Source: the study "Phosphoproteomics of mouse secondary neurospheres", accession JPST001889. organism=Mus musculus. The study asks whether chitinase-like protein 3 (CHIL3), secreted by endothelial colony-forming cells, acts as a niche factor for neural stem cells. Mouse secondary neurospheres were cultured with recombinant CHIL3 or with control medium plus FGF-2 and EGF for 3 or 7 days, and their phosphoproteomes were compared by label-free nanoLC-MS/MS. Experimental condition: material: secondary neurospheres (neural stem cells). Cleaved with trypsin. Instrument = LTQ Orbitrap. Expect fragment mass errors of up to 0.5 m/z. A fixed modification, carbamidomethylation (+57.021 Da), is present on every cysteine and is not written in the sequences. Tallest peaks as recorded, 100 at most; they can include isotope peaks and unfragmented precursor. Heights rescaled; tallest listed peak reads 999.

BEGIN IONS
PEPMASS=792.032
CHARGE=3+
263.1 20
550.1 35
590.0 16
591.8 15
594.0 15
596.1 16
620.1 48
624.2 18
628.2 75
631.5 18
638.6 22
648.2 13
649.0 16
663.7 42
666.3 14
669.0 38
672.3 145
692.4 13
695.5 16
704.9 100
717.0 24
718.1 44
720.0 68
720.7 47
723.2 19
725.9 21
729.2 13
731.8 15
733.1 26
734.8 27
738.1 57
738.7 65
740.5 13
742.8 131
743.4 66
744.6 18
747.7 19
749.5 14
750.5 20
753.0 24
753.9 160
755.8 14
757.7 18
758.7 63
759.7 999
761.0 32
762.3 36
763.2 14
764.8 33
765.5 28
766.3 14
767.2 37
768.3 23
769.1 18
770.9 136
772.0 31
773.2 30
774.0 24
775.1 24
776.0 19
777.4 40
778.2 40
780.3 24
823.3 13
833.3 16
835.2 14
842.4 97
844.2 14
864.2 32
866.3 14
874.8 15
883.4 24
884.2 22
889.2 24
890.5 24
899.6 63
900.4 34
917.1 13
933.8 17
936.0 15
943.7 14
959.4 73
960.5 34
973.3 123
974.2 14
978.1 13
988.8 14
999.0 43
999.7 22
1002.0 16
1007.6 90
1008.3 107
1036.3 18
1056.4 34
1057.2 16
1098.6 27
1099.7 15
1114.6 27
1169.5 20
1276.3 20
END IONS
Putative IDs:
1. M[Oxidation]DS[Phospho]FDEDLARPSGLLAQERK	confident
Modified residues: oxidation on M1 and phosphorylation on S3
Chemical formula: C96H157N28O38PS
Theoretical neutral mass: 2373.0672 Da
Explained intensity: 40%
Backbone bonds with an ion: 6 of 19
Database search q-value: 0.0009
From protein: Thyroid hormone receptor-associated protein 3 (Thrap3, Q569Z6)
Position in protein: 570-589
Taxon: Mus musculus
Fragment assignments: 263.1 -> b2 | 550.1 -> y10^2 | 672.3 -> y18-98^3 | 704.9 -> y18^3 | 720.0 -> y13^2 | 759.7 -> parent-98^3 | 777.4 -> y14^2 | 842.4 -> y15^2 | 973.3 -> y17^2 | 1007.6 -> y18-98^2 | 1056.4 -> y18^2 | 1098.6 -> y10 | 1099.7 -> y10 M+1